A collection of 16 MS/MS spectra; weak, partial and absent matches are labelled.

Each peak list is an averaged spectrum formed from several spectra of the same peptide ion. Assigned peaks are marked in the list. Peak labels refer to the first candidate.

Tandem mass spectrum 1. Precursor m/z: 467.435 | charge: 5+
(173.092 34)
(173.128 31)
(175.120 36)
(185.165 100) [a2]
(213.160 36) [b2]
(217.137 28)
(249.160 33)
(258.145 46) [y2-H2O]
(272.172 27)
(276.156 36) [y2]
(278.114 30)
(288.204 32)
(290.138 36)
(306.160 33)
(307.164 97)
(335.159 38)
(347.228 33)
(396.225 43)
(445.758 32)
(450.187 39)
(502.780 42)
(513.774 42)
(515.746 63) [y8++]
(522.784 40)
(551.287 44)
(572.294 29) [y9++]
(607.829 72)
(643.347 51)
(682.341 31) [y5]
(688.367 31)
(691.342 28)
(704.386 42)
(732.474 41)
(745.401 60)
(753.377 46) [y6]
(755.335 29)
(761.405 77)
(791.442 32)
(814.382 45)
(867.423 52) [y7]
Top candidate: VIKN(deam)HFASEYIYNAYKDEK
Confidence in the match: highly likely
Lower-ranked matches: none found
Protein match: Bifunctional aldehyde-alcohol dehydrogenase AdhE (adhE, P0A9Q7)
Taxon: Escherichia coli

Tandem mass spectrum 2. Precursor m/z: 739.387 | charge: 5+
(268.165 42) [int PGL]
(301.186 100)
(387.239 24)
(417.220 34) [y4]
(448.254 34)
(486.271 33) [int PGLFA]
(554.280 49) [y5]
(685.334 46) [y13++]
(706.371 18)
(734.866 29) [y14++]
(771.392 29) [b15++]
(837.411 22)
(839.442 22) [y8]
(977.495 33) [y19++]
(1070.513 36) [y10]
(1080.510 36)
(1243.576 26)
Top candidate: VTGQALTVNEKGEDVVVPGLFAVGEIAC(cam)VSVHGANR
Confidence in the match: about even
Lower-ranked matches: none found

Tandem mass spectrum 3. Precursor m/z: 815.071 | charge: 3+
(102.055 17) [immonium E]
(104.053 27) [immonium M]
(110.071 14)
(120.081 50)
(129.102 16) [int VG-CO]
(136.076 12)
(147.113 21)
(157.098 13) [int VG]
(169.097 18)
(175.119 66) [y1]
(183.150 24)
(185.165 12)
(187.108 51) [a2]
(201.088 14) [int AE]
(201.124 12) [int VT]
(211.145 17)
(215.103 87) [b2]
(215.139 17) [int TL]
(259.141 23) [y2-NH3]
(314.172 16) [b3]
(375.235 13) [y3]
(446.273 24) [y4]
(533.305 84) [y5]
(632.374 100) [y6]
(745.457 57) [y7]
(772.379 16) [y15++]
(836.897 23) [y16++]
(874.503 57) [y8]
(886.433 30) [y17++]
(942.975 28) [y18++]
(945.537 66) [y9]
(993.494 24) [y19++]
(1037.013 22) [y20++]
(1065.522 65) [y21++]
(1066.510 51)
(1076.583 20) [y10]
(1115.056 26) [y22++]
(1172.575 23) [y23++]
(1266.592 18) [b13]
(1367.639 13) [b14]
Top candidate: VDVGSTLVESAGETMAEIVSAVTR + a sodium ion in place of a proton (+21.982 Da) (site open)
Confidence in the match: almost certain
Lower-ranked matches: none found
Protein match: Methyl-accepting chemotaxis protein I (tsr, P02942)
Taxon: Escherichia coli

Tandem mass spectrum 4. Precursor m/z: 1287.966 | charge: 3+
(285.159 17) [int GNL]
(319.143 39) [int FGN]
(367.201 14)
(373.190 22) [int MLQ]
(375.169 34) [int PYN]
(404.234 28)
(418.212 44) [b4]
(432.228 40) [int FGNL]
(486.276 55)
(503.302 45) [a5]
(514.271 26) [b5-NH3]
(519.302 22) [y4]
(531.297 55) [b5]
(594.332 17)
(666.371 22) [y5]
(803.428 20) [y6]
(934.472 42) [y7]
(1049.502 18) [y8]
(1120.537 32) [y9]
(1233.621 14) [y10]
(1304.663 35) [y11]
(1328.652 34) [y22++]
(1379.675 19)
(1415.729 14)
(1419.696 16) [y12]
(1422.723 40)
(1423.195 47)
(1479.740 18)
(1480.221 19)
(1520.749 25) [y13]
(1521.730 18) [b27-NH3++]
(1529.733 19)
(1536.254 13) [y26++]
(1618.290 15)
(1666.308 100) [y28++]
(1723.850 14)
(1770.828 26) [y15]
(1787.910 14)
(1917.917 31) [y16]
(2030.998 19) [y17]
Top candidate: VFGNLPYNISTPLMFHLFSYTDAIADMHFMLQK
Confidence in the match: almost certain
Lower-ranked matches: none found
Protein match: Ribosomal RNA small subunit methyltransferase A (rsmA, P06992)
Taxon: Escherichia coli

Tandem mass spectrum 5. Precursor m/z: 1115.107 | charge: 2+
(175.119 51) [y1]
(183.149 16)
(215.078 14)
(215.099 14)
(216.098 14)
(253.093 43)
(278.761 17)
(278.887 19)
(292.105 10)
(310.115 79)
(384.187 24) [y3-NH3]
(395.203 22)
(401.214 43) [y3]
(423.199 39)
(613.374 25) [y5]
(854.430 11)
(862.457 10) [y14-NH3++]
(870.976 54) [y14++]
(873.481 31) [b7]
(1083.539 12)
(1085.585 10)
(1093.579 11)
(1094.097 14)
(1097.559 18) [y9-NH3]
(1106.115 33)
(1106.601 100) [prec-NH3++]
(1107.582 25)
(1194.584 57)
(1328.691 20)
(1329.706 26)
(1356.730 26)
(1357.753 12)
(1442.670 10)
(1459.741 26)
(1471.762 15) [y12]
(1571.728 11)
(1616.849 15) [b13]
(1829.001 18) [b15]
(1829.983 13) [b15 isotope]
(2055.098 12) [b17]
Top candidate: VIFEIRDNKLQMELVPER
Confidence in the match: highly likely
Lower-ranked matches: none found
Protein match: DNA-directed RNA polymerase subunit beta (rpoB, P0A8V2)
Taxon: Escherichia coli

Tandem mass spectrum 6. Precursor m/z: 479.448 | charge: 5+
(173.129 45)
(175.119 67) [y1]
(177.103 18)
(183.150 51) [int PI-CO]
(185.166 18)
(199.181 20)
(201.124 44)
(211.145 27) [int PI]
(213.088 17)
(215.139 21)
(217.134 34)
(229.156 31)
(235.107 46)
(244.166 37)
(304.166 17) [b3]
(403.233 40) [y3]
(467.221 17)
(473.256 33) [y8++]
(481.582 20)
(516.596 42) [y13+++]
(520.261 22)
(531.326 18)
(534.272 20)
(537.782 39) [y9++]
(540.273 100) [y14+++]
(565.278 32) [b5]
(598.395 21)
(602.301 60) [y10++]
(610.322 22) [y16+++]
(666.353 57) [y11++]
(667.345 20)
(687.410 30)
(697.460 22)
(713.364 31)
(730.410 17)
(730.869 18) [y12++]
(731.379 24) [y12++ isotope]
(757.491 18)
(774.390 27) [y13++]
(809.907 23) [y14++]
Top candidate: VGFFNPIASEKEEGTRLDLDR
Confidence in the match: almost certain
Lower-ranked matches: none found
Protein match: Small ribosomal subunit protein bS16 (rpsP, P0A7T3)
Taxon: Escherichia coli

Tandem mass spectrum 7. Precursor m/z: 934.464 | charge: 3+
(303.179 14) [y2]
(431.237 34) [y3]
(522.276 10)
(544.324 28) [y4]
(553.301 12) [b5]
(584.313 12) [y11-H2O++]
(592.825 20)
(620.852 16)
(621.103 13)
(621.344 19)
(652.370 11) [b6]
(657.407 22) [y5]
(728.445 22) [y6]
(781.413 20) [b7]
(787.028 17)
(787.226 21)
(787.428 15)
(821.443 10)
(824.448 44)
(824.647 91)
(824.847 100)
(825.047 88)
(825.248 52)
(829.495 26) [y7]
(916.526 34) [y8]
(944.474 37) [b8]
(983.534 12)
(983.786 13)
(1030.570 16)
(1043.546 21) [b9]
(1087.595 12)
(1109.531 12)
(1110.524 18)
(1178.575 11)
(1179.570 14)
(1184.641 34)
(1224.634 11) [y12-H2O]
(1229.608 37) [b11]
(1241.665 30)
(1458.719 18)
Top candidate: VPLENVEYVADLGC(cam)GPGN(deam)STALLQQR
Confidence in the match: highly likely
Lower-ranked matches: VPLEN(deam)VEYVADLGC(cam)GPGNSTALLQQR (less likely)
Too few site-determining ions to place the modification firmly.
Protein match: Trans-aconitate 2-methyltransferase (tam, P76145)
Taxon: Escherichia coli

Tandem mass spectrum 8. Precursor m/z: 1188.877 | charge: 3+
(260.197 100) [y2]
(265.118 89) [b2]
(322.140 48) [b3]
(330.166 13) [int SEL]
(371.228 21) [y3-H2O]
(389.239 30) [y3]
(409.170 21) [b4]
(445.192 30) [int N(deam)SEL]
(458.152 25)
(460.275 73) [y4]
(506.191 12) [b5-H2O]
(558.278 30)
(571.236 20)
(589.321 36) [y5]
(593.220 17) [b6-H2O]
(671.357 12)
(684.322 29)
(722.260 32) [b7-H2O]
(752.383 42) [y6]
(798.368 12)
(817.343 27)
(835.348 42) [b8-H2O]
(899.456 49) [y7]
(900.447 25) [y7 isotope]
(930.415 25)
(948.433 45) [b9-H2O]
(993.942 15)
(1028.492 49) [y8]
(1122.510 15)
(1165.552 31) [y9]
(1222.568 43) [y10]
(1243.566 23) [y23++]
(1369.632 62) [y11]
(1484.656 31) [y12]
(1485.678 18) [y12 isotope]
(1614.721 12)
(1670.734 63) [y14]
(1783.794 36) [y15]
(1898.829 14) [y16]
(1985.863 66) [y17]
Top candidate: TYGSN(deam)SELLLGN(deam)AGTVSDLGEDFGHEFYEAELK
Confidence in the match: almost certain
Lower-ranked matches: none found
Protein match: Aerobic glycerol-3-phosphate dehydrogenase (glpD, P13035)
Taxon: Escherichia coli

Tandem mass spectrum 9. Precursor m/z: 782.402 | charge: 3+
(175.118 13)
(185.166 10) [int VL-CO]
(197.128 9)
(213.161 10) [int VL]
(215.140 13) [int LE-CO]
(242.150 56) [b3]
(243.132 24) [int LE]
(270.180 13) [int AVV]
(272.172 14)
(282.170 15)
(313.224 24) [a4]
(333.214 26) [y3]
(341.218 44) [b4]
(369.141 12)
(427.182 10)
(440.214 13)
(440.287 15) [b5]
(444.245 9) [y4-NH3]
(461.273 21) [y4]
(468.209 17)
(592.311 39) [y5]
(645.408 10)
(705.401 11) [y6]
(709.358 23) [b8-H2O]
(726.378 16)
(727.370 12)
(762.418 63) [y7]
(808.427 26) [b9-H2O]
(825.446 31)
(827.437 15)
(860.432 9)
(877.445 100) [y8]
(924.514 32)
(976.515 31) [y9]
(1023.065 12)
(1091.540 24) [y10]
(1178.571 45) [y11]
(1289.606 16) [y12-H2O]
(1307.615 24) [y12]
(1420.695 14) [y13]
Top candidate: VAAVVN(deam)N(deam)GVVLESDVDGLMQSVK
Confidence in the match: almost certain
Lower-ranked matches: none found
Protein match: Chaperone SurA (surA, P0ABZ6)
Taxon: Escherichia coli

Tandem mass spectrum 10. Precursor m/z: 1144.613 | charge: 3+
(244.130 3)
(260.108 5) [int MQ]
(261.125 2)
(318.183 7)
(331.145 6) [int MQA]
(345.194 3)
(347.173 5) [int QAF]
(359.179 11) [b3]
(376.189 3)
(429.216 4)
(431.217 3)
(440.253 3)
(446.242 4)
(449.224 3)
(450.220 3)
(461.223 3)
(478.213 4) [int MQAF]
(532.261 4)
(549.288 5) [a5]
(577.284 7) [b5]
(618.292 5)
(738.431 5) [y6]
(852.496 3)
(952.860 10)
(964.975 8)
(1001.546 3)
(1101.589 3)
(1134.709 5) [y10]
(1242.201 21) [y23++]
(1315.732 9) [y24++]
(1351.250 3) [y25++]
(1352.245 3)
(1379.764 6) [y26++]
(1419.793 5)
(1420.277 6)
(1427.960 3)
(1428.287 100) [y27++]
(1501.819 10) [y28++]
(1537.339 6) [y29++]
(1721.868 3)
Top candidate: VMQAFPGAFPNAEVVGNPVRTDVLALPLPQQR
Confidence in the match: highly likely
Lower-ranked matches: none found
Protein match: UDP-N-acetylglucosamine--N-acetylmuramyl-(pentapeptide) pyrophosphoryl-undecaprenol N-acetylglucosamine transferase (murG, P17443)
Taxon: Escherichia coli

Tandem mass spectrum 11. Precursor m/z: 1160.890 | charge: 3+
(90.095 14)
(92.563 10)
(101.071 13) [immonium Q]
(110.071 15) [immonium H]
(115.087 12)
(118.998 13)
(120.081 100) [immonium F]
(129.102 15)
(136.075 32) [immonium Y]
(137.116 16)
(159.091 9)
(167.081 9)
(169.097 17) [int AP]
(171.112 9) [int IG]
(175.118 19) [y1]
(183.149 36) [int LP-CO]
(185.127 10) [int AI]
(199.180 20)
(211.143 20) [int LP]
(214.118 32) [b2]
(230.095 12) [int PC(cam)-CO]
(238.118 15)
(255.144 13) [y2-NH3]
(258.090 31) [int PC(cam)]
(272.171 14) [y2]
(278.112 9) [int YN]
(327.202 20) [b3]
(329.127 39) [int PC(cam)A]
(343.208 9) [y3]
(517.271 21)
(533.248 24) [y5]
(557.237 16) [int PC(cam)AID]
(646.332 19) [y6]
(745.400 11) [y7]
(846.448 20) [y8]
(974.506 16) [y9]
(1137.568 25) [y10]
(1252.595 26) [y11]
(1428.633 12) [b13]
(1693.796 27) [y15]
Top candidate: VNLIGEHTDYNDGFVLPC(cam)AIDYQTVISCAPR
Confidence in the match: highly likely
Lower-ranked matches: none found
Protein match: Galactokinase (galK, P0A6T3)
Taxon: Escherichia coli

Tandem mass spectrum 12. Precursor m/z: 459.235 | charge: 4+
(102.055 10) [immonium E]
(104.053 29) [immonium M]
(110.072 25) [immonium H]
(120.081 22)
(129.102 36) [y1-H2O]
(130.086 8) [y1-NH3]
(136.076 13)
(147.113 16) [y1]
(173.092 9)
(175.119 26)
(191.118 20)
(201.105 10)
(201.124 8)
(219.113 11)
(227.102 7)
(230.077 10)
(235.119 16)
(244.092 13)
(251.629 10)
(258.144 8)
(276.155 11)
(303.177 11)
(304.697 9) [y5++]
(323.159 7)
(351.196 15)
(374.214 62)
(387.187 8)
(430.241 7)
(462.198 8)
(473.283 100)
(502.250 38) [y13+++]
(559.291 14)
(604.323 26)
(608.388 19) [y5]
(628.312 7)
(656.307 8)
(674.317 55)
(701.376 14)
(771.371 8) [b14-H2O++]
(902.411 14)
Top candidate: VN(deam)DIMHTGDEIPHVKK
Confidence in the match: about even
Lower-ranked matches: none found

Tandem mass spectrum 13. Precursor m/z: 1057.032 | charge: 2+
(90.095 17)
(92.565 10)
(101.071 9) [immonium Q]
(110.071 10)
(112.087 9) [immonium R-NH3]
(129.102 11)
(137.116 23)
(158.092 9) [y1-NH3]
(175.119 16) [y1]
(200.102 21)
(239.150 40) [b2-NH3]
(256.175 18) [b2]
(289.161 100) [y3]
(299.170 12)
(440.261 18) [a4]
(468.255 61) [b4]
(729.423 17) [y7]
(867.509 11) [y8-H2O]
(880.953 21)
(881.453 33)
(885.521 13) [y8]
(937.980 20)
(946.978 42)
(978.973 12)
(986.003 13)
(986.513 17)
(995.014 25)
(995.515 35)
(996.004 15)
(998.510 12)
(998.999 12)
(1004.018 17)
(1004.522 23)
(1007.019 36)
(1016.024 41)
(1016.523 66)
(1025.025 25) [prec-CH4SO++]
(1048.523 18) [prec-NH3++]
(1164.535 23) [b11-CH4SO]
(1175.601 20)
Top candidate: VRPDM(ox)AQNNADRLVIDGGR
Confidence in the match: highly likely
Lower-ranked matches: none found
Protein match: Antigen 43 (flu, P39180)
Taxon: Escherichia coli

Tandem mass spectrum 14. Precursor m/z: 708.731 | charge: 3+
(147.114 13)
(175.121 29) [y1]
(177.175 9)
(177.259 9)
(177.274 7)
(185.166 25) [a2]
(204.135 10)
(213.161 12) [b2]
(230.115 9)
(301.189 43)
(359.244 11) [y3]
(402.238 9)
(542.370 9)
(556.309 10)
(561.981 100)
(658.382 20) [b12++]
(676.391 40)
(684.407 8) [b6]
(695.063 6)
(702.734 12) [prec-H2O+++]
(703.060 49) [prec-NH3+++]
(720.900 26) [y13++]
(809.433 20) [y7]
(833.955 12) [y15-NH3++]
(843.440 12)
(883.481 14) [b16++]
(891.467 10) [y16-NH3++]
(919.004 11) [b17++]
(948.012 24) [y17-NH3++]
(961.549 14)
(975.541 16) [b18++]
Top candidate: VILDSRPVHAARPHSEAIR
Confidence in the match: highly likely
Lower-ranked matches: none found
Protein match: UPF0759 protein YecE (yecE, P37348)
Taxon: Escherichia coli

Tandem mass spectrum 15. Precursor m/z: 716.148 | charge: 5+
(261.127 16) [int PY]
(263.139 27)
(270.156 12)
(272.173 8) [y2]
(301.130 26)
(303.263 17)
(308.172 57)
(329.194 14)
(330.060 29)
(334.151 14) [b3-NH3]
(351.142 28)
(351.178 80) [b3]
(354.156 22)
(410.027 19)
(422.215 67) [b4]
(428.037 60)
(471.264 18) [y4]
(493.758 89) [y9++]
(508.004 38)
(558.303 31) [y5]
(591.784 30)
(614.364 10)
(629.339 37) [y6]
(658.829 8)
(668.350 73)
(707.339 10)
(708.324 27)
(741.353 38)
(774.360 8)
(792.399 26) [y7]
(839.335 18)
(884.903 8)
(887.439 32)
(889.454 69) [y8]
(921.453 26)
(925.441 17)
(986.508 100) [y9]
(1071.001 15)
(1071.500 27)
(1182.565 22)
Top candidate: VNHAPAN(deam)AQEHEVARPSPQHQYQPPYASAQPR
Confidence in the match: highly likely
Lower-ranked matches: none found

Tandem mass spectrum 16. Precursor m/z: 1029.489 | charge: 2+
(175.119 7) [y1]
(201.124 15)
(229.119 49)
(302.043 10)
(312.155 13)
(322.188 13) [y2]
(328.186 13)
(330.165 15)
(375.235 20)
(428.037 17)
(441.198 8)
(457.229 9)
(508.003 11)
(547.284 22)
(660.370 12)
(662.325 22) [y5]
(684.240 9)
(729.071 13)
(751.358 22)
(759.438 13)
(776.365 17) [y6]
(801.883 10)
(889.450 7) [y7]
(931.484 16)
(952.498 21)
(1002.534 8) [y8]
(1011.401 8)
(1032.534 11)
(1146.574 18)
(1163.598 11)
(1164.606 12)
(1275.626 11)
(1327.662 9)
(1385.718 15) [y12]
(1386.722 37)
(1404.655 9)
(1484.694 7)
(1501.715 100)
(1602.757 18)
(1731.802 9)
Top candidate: VC(cam)SPN(deam)NPTGQLINPQDFR
Confidence in the match: about even
Lower-ranked matches: VC(cam)SPNN(deam)PTGQLINPQDFR (less likely)
Too few site-determining ions to place the modification firmly.
Protein match: Histidinol-phosphate aminotransferase (hisC, P06986)
Taxon: Escherichia coli

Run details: organism=Escherichia coli. Fragmentation method: HCD.